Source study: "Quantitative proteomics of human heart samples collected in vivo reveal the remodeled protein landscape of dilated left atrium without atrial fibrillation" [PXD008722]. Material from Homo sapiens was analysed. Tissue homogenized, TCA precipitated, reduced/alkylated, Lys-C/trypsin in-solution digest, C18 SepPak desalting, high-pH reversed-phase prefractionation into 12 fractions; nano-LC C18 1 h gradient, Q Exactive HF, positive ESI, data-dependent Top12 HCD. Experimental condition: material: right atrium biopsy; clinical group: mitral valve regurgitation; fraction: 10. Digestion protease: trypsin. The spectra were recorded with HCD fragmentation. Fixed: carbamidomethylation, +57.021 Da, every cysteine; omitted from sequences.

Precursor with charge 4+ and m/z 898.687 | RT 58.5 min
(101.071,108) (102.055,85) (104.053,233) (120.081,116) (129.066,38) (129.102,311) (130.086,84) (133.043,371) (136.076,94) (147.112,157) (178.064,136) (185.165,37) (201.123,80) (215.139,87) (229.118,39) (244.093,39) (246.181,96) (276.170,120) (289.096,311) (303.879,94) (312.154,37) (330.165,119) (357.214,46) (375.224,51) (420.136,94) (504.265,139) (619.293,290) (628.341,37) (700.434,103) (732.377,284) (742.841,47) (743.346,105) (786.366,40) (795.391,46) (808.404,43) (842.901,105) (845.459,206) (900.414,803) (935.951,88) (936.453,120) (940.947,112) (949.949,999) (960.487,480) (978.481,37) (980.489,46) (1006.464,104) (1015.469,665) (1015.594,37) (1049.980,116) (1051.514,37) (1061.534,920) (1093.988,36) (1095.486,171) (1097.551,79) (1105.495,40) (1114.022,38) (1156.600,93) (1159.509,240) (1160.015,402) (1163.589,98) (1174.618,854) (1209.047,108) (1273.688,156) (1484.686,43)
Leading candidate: FKITNDCPEHLESIDVMCQVLTDLIDEEVK as its M+1 isotope
Certainty: 0.99
Mods: only the fixed ones
Monoisotopic mass: 3589.6990 Da
Explained intensity: 88%
Bonds covered: 20 of 29
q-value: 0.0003
Organism: Homo sapiens
Residues whose order the peaks leave open: F1-K2, I3-E9, H10-E12
Fragment assignments: 101.071: imm Q, 102.055: imm E, 104.053: imm M, 120.081: imm F, 129.102: y1-H2O, 130.086: y1-NH3, 133.043: imm C(cam), 147.112: y1, 201.123: int(SI), 215.139: int(IT), 229.118: int(ID), 246.181: y2, 276.170: b2, 289.096: int(CQ), 312.154: int(LES-H2O), 330.165: int(LES), 357.214: y3-H2O, 375.224: y3, 420.136: int(MCQ), 504.265: y4, 619.293: y5, 628.341: y11-H2O 2+, 732.377: y6, 742.841: b12 2+, 743.346: b12 2+ isotope, 786.366: b13 2+, 842.901: b14 2+, 845.459: y7, 900.414: b15 2+, 940.947: b16-H2O 2+, 949.949: b16 2+, 960.487: y8, 1006.464: b17-H2O 2+, 1015.469: b17 2+, 1061.534: y9, 1095.486: b18 2+, 1105.495: b9, 1156.600: y10-H2O, 1159.509: b19 2+, 1160.015: b19 2+ isotope, 1174.618: y10, 1209.047: b20 2+, 1273.688: y11, 1484.686: b12